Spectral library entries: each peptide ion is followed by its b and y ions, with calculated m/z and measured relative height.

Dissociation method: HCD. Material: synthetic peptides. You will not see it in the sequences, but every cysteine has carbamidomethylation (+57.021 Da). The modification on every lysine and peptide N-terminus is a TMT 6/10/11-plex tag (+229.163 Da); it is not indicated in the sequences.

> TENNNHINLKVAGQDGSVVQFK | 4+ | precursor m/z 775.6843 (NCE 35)
376.28,999 [y1];
460.26,62 [b2];
470.23,624 [b6^2+];
523.34,999 [y2];
526.77,250 [b7^2+];
546.31,187 [b10^3+];
574.30,62 [b3];
579.33,250 [b11^3+];
583.79,250 [b8^2+];
603.01,375 [b12^3+];
622.02,125 [b13^3+];
640.33,125 [b9^2+];
651.40,937 [y3];
664.71,125 [b14^3+];
688.35,250 [b4];
703.05,250 [b15^3+];
722.06,187 [b16^3+];
732.41,250 [y12^2+];
750.47,687 [y4];
751.07,562 [b17^3+];
784.09,125 [b18^3+];
802.39,687 [b5];
817.11,62 [b19^3+];
818.96,187 [b10^2+];
849.54,125 [y5];
868.50,125 [b11^2+];
904.01,187 [b12^2+];
911.04,62 [y13^2+];
932.53,62 [b13^2+];
939.45,125 [b6];
967.58,62 [y14^2+];
993.59,187 [y7];
1024.60,312 [y15^2+];
1054.07,187 [b15^2+];
1081.14,125 [y16^2+];
1082.58,125 [b16^2+];
1108.62,125 [y8];
1126.10,125 [b17^2+];
1175.63,125 [b18^2+]

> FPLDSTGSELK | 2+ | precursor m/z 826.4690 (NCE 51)
376.28,679 [y1];
377.24,999 [b1];
474.29,150 [b2];
489.36,270 [y2];
587.38,60 [b3];
618.40,50 [y3];
702.40,210 [b4];
705.43,40 [y4];
762.46,70 [y5];
789.43,30 [b5];
863.50,20 [y6];
890.48,10 [b6];
947.50,10 [b7];
950.54,20 [y7]

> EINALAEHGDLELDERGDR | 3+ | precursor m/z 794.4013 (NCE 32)
175.12,999 [y1];
252.14,125 [y4^2+];
316.66,833 [y5^2+];
347.17,125 [y3];
359.21,291 [b1];
374.17,42 [y6^2+];
430.71,208 [y7^2+];
472.30,125 [b2];
503.27,83 [y4];
551.78,958 [y9^2+];
554.30,125 [b8^2+];
582.81,125 [b9^2+];
586.34,125 [b3];
632.31,250 [y5];
637.80,83 [y11^2+];
640.33,333 [b10^2+];
657.38,250 [b4];
696.87,83 [b11^2+];
706.33,500 [y12^2+];
761.39,291 [b12^2+];
770.46,250 [b5];
770.85,42 [y13^2+];
817.93,83 [b13^2+];
841.50,250 [b6];
875.45,458 [b14^2+];
939.97,83 [b15^2+];
955.45,83 [y17^2+];
970.54,458 [b7];
1012.00,83 [y18^2+];
1104.04,583 [b18^2+];
1279.65,125 [b10]

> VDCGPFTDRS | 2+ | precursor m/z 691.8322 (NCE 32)
262.15,809 [y2];
329.24,290 [b1];
377.18,40 [y3];
444.27,909 [b2];
478.23,50 [y4];
604.30,150 [b3];
639.31,330 [b9^2+];
661.32,719 [b4];
722.35,90 [y6];
758.37,40 [b5];
779.37,170 [y7];
905.44,400 [b6];
939.40,999 [y8];
1006.49,90 [b7];
1054.43,420 [y9];
1121.51,629 [b8]